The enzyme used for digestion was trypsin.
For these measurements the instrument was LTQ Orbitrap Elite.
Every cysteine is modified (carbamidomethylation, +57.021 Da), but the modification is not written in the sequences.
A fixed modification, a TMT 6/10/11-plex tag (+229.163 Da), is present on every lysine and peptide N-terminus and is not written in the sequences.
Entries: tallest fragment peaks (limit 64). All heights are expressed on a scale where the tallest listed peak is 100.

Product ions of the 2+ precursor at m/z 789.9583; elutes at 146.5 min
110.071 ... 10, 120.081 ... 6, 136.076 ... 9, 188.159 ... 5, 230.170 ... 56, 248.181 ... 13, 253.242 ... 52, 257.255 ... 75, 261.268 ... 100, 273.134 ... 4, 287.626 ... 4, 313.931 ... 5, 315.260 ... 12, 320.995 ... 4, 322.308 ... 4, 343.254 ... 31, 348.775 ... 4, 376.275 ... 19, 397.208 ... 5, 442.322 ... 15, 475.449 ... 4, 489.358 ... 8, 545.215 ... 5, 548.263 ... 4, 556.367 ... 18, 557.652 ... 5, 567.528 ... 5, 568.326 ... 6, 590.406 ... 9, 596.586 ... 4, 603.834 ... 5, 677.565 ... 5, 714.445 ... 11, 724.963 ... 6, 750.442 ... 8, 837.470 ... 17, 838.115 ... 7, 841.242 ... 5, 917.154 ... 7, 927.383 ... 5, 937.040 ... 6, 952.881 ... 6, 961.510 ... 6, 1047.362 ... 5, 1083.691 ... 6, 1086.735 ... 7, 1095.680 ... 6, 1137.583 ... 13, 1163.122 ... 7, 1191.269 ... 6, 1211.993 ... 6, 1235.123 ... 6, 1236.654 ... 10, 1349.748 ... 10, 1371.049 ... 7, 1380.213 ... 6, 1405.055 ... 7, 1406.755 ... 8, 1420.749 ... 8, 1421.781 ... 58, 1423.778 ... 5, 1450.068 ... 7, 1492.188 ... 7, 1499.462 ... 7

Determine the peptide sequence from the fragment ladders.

Since the precursor at m/z 789.9583 has charge 2+, its neutral mass is 1577.902 Da.

The y ladder begins at 19.018 (water plus a proton) and is read from the C-terminus:
y1 376.275: +357.257 = K(+229.16)
y2 489.358: +113.083 = L/I
y3 590.406: +101.048 = T
y4 750.442: +160.036 = C(+57.02)
y5 837.470: +87.028 = S
y7 1137.583: +300.113 = possibly H + Y, or N + W
y8 1236.654: +99.071 = V
How far from the last y ion to MH+? 342.26 = L/I with the terminal +229.16

The b series is read from the N-terminus and starts from a proton (1.007):
b1 343.254: +342.247 = L/I with the terminal +229.16
b2 442.322: +99.068 = V
b3 556.367: +114.045 = N

From b 556.367, y 837.470 and the neutral mass: 186.08 = W

The peptide comes out as LVNWSCTLK, calculated mass 1577.901 Da. Caveat: nothing in these steps tells L from I.

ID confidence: 99%
Explained peaks: [(376.275, "y1"), (489.358, "y2"), (590.406, "y3"), (750.442, "y4"), (837.470, "y5"), (1137.583, "y7"), (1236.654, "y8"), (343.254, "b1"), (442.322, "b2"), (556.367, "b3"), (315.260, "a1"), (230.170, "intact tag")]